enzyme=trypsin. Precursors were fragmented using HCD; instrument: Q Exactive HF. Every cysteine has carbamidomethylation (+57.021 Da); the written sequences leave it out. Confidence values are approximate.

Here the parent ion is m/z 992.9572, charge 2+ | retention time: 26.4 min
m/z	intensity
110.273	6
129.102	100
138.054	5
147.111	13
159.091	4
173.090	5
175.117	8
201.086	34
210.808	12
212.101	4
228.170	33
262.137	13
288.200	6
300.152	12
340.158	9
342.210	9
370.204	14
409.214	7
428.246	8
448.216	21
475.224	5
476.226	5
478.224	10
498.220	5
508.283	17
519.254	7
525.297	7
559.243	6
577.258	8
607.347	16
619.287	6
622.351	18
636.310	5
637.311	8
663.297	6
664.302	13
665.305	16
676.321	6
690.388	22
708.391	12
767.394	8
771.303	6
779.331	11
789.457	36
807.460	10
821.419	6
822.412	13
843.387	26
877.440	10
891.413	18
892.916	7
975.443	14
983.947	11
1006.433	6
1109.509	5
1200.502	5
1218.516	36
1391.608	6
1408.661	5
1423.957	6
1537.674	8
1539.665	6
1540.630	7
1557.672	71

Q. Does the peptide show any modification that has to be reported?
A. No modification to report.

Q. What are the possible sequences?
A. AEVKPNQPDDSQVEWDK
How sure: firm

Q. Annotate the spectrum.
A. 129.102 y1-H2O; 1557.672 y13; 1218.516 y10; 201.086 b2; 228.170 internal VK; 843.387 y14²⁺; 448.216 y3; 891.413 y7; 147.111 y1; 262.137 y2; 300.152 b3; 779.331 y13²⁺; 983.947 precursor-H2O²⁺; 340.158 internal PNQ; 1537.674 b14; 577.258 y4; 428.246 b4; 767.394 b7; 525.297 b5; 1540.630 y13-NH3; 892.916 y15²⁺; 1006.433 y8; 1539.665 y13-H2O; 559.243 y4-H2O; 1391.608 b13-NH3; 676.321 y5; 1200.502 y10-H2O; 173.090 a2; 1408.661 b13; 159.091 Imm-W; 212.101 internal PN

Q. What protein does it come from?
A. Uncharacterized protein LOC116306472 isoform X1 (LOC116306472, A0A6P8J2W0, Actinia tenebrosa), residues 494 to 510.

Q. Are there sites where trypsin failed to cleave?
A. No.

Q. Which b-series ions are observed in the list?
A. b2, b3, b4, b5, b7, b13 and b14.

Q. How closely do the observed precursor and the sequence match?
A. By calculation the m/z is 992.9660, which means an error of -8.8 ppm.